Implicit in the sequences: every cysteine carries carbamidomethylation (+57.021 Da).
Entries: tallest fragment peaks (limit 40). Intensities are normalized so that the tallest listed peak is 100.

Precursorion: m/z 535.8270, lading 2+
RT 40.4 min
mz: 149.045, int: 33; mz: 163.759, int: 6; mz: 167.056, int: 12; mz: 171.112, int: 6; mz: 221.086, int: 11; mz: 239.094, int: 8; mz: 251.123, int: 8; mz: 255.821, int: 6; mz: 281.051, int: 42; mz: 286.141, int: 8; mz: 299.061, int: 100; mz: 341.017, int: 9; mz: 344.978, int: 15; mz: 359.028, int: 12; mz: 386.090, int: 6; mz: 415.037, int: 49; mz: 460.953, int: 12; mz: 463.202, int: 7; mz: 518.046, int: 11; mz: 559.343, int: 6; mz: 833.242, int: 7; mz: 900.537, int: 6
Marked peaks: b2 at 171.11 | b3 at 286.14 | y5 at 559.34 | y8 at 900.54
ID: IGDLLGIIEK
Reliability: fairly confident, 90%
Monoisotopic mass: 1069.6383 Da
Error: +1.1 ppm
Measured neutral mass: 1069.639 Da

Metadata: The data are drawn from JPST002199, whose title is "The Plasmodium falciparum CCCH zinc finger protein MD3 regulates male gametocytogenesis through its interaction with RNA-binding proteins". Recorded for this sample: organism: Plasmodium falciparum. Proteins were digested with trypsin. Precursors were fragmented using HCD.